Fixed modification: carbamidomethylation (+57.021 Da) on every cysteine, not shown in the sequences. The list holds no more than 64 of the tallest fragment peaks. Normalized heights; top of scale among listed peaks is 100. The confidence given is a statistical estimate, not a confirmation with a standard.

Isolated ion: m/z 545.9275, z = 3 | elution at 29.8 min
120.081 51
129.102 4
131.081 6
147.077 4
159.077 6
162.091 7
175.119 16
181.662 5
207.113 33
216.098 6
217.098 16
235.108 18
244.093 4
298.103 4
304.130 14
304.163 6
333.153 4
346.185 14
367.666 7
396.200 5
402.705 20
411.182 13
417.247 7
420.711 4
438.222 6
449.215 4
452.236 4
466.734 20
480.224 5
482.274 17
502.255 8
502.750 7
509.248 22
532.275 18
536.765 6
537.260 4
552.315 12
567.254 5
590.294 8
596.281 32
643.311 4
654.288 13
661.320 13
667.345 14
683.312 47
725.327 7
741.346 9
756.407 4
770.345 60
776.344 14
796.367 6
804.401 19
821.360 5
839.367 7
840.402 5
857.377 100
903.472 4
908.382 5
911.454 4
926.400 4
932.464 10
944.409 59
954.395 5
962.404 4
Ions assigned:
m/z 175.119: y1
m/z 420.711: b8^2+
m/z 480.224: y4
m/z 567.254: y5
m/z 590.294: y6-64
m/z 654.288: y6
m/z 725.327: y7
m/z 741.346: b7
m/z 796.367: y8
m/z 840.402: b8
m/z 911.454: b9
Candidate: SPSKPDEVAASSTM[+15.9949]GR
Estimated confidence: highly likely
Elemental formula: C65H110N20O27S; Monoisotopic mass: 1634.7570 Da; Precursor mass error: +2.2 ppm; Protein match: Uncharacterized ABC transporter permease Rv0072 (Rv0072, P9WG17); Protein's organism: Mycobacterium tuberculosis; Observed mass: 1634.761 Da
Further peaks fit a co-eluting peptide: EGEDEDLER (2+, m/z 546.23): y2 304.163, y3 417.247, y4 532.275, y5 661.320, y6 776.344, y8 962.404

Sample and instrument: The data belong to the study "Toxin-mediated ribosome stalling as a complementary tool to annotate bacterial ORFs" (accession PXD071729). The sample comes from Mycobacterium tuberculosis H37Rv. Digestion of the proteins employed trypsin. Run on Orbitrap Eclipse.